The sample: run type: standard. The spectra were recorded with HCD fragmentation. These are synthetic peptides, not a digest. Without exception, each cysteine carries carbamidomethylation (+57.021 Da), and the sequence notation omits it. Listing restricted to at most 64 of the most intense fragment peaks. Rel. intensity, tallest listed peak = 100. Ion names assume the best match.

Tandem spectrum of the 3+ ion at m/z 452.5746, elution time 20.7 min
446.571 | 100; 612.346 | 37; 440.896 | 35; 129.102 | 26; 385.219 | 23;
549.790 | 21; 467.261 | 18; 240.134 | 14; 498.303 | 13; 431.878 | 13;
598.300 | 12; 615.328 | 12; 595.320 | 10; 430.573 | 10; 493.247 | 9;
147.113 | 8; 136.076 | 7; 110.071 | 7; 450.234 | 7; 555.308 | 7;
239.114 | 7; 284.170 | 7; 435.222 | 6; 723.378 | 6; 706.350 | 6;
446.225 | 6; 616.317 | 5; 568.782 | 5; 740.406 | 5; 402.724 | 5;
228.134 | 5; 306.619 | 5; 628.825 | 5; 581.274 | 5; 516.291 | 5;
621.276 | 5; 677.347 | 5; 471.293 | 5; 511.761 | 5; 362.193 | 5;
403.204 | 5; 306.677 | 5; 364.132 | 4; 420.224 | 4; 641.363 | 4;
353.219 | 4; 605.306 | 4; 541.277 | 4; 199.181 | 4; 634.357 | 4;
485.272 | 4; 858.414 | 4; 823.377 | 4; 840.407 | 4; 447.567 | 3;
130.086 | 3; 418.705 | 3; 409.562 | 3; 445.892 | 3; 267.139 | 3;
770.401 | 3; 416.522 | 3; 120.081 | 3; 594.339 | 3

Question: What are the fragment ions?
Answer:
110.071,immonium H
129.102,y1-H2O
130.086,y1-NH3
147.113,y1
228.134,int LN
239.114,int TH
240.134,b2-H2O
284.170,y2
306.677,y5(2+)
353.219,b3-H2O
362.193,y6-NH3(2+)
385.219,y3
409.562,y10(3+)
446.571,precursor-H2O(3+)
467.261,b4-H2O
485.272,b4
493.247,y8(2+)
498.303,y4
541.277,y9-NH3(2+)
549.790,y9(2+)
594.339,y5-H2O
595.320,y5-NH3
598.300,b5-H2O
605.306,b10(2+)
612.346,y5
616.317,b5
723.378,y6-NH3
740.406,y6
840.407,b7-H2O
858.414,b7

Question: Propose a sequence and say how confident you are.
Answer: EKLNMQNITHK
Confidence: 99%